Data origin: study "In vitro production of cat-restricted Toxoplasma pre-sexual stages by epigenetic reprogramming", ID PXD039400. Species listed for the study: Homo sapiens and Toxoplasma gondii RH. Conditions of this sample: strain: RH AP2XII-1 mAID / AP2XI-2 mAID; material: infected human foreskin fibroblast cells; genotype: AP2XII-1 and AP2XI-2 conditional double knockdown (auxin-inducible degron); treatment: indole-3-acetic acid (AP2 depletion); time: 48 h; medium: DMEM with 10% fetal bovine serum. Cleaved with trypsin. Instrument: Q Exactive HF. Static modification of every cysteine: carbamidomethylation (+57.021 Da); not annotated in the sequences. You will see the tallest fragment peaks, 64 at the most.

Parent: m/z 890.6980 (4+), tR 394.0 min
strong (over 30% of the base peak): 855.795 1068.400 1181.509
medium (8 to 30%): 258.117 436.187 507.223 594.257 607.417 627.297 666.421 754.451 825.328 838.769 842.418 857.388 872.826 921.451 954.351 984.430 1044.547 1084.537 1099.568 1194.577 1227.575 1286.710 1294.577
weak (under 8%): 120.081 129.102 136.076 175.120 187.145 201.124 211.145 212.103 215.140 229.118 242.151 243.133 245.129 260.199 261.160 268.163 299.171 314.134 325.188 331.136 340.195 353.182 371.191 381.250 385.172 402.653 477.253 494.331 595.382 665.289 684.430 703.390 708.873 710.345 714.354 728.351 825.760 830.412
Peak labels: 129.102 = y1-18, 187.145 = a2, 215.140 = b2, 268.163 = b3-18, 314.134 = PTD internal, 353.182 = EIQ-18 internal, 371.191 = EIQ internal, 381.250 = APLV internal, 385.172 = PTDA internal, 436.187 = y3, 494.331 = PLVAL internal, 507.223 = y4, 594.257 = y5, 595.382 = b6, 607.417 = PLVALL internal, 627.297 = PTDALE internal, 665.289 = y6, 666.421 = b7, 825.328 = y7, 954.351 = y8, 1068.400 = y9, 1181.509 = y10, 1294.577 = y11
Assignment: TIAPLVALLM[+15.9949]PTDALETEIQELLNECASACEK (0.90)
PTMs: oxidation on M10 | Calculated mass: 3558.7507 Da | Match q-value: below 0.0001 | Order taken from the database: T1-I2, A3-V6, L8-E21, C30-K32